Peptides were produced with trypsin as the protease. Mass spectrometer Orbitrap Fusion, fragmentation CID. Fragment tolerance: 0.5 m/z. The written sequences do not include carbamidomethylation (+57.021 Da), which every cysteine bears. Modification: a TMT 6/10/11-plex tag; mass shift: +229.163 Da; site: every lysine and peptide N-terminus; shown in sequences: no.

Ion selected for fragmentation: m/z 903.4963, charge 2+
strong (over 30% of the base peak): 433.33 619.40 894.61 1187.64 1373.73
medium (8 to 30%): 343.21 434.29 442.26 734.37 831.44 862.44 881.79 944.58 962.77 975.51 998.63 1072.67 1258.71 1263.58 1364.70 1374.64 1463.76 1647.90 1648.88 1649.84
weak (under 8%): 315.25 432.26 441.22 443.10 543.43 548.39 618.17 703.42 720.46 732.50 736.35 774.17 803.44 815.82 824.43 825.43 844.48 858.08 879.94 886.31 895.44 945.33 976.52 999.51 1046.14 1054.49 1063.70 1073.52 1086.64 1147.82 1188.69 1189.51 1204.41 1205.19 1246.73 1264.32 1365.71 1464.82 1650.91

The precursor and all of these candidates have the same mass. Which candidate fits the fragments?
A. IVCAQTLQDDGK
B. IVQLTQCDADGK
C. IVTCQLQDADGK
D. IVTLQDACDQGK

C, which is IVTCQLQDADGK.

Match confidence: almost certain
Marked peaks: 315.25 -> a(1), 343.21 -> b(1), 433.33 -> y(2), 434.29 -> y(2) isotope, 442.26 -> b(2), 443.10 -> b(2) isotope, 543.43 -> b(3), 548.39 -> y(3), 619.40 -> y(4), 703.42 -> b(4), 732.50 -> y(11)++, 734.37 -> y(5), 803.44 -> a(5), 831.44 -> b(5), 844.48 -> y(6)-H2O, 862.44 -> y(6), 894.61 -> prec-H2O++, 944.58 -> b(6), 975.51 -> y(7), 976.52 -> y(7) isotope, 1072.67 -> b(7), 1073.52 -> b(7) isotope, 1086.64 -> y(8)-NH3, 1187.64 -> b(8), 1188.69 -> b(8) isotope, 1258.71 -> b(9), 1263.58 -> y(9), 1364.70 -> y(10), 1365.71 -> y(10) isotope, 1373.73 -> b(10), 1374.64 -> b(10) isotope, 1463.76 -> y(11), 1464.82 -> y(11) isotope